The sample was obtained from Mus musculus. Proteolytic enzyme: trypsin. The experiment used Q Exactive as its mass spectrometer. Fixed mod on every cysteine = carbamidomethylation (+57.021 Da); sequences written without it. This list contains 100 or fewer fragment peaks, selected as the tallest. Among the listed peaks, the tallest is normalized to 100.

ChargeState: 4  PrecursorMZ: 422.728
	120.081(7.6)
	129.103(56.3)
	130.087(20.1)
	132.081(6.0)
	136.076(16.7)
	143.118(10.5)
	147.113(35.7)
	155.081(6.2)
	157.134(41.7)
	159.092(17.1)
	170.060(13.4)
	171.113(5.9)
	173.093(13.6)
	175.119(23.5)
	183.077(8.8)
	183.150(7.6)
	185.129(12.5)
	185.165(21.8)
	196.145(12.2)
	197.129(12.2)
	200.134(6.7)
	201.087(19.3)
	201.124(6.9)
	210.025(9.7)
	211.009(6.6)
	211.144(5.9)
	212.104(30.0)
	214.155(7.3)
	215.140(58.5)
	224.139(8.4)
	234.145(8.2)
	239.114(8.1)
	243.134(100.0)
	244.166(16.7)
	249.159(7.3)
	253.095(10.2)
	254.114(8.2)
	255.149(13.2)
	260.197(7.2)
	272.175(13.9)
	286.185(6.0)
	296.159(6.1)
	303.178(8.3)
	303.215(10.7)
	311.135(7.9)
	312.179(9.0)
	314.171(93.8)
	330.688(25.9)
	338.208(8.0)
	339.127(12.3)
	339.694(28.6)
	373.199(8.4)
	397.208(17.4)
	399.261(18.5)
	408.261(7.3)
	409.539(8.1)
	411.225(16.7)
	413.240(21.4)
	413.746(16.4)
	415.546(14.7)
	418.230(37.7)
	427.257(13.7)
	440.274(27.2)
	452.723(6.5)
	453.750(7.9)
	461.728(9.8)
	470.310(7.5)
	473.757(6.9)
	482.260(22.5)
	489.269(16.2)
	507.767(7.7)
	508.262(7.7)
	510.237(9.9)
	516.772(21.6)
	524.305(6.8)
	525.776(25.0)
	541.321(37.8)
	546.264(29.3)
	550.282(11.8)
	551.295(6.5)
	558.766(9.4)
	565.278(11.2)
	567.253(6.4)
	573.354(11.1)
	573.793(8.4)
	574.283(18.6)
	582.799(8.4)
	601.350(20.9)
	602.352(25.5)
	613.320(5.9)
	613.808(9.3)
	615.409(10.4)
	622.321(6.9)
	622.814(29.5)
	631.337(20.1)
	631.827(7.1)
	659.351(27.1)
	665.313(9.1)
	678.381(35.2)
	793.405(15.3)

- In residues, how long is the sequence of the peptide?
  15 residues in total.

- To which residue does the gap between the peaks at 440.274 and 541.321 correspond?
  Gap of 101.047 observed, consistent with residue mass 101.048 for threonine (T).

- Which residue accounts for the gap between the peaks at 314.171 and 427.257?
  The residue mass of leucine or isoleucine (L/I) is 113.084, which matches the gap of 113.086.

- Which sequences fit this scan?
  LEAIPNSGLDHTHRK (99%)

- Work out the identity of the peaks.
  129.10: y1-H2O, 130.09: y1-NH3, 143.12: internal GL-CO, 147.11: y1, 157.13: internal AI-CO, 171.11: internal GL, 173.09: internal EA-CO, 183.08: internal EA-H2O, 183.15: internal IP-CO, 185.13: internal AI, 201.09: internal EA, 211.14: internal IP, 212.10: internal PN, 215.14: a2, 239.11: internal HT, 243.13: b2, 253.10: internal DH, 286.19: y2-NH3, 296.16: b3-H2O, 303.22: y2, 314.17: b3, 330.69: y5-H2O++, 339.69: y5++, 397.21: y6++, 399.26: a4, 411.23: internal EAIP, 418.23: precursor-H2O++++, 427.26: b4, 440.27: y3, 453.75: y7++, 482.26: y8++, 516.77: y9-H2O++, 524.31: b5, 525.78: y9++, 541.32: y4, 573.79: y10-H2O++, 582.80: y10++, 622.32: y11-H2O++, 622.81: y11-NH3++, 678.38: y5, 793.41: y6

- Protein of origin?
  Choline transporter-like protein 1 (Slc44a1, Q6X893), residues 75 to 89.

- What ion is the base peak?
  The peak at m/z 243.134 comes from b2, that is, the first 2 residues (LE), charge 1+.

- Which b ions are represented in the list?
  b2, b3, b4 and b5.